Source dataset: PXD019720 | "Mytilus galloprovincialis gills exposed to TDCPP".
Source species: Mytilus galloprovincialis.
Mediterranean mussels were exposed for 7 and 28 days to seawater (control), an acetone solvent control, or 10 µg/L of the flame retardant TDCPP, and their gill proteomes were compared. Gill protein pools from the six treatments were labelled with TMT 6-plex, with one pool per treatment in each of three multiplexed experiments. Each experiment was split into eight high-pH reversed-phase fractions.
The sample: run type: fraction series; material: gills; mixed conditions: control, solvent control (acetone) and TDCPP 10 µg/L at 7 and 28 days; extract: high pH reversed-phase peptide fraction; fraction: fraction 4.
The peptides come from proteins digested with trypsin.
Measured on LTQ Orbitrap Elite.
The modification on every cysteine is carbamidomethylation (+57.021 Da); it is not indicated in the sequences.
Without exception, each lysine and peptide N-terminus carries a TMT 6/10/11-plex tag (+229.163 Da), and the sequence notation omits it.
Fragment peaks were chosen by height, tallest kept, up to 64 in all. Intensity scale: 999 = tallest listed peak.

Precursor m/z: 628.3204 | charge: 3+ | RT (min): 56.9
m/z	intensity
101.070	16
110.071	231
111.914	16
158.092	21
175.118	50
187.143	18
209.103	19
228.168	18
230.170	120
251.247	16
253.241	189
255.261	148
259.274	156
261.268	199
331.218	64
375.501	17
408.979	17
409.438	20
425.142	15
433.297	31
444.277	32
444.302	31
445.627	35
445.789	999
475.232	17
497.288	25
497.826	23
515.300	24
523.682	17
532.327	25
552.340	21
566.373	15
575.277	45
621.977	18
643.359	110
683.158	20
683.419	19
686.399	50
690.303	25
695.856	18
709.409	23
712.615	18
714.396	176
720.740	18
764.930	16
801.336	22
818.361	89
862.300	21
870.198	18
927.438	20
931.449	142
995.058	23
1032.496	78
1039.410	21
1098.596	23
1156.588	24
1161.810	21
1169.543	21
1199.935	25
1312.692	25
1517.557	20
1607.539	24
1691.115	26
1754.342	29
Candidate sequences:
* TPSQAHTLQDEAAER (confidence 99%)
Explained intensity: 34%; Protein match: non-specific serine/threonine protein kinase (MGAL_10B068916, A0A8B6GF66); Protein's organism: Mytilus galloprovincialis
Labelled peaks: 175.118 = y1; 575.277 = y5; 690.303 = y6; 818.361 = y7; 931.449 = y8; 1032.496 = y9; 1169.543 = y10; 331.218 = b1; 515.300 = b3; 643.359 = b4; 714.396 = b5; 158.092 = y1-NH3; 801.336 = y7-NH3; 497.288 = b3-H2O; 686.399 = a5; 101.070 = imm. Q; 110.071 = imm. H; 230.170 = cleaved tag